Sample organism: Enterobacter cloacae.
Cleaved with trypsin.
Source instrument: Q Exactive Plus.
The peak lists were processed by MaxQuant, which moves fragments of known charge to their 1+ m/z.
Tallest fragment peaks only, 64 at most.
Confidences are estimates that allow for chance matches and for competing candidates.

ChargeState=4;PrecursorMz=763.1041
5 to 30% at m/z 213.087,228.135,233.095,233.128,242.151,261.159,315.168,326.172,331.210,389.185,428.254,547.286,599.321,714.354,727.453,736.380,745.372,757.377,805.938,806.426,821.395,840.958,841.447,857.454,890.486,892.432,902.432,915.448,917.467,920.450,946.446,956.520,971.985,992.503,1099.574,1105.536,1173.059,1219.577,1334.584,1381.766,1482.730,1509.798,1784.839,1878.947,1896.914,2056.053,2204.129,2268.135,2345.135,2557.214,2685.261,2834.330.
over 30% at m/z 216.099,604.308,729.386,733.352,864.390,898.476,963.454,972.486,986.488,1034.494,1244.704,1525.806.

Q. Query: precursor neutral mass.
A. Taking the proton mass 1.00728 off the m/z and then multiplying by 4 gives 3048.387 Da.

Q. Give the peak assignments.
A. 331.210 is y(3), 547.286 is y(5), 604.308 is y(6), 733.352 is y(7), 864.390 is y(8), 963.454 is y(9), 1034.494 is y(10), 1105.536 is y(11), 1219.577 is y(12), 892.432 is y(17)^2, 1896.914 is y(18), 2345.135 is y(22), 1173.059 is y(22)^2, 2834.330 is y(26), 216.099 is b(2), 946.446 is y(9)-NH3, 2557.214 is y(24)-NH3, 2685.261 is y(25)-H2O, 213.087 is int(PD), 233.095 is int(TM), 242.151 is int(AAV)

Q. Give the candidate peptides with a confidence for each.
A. NTMEQTPDHVLSAYKDNAAVMEGSEVGR
Confidence: 99%

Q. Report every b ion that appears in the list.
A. b2.

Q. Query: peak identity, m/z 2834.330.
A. At m/z 2834.330: y(26), corresponding to the last 26 residues (MEQTPDHVLSAYKDNAAVMEGSEVGR), charge 1+.

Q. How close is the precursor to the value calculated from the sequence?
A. The m/z should be 763.1052 in theory, so the error is -1.4 ppm.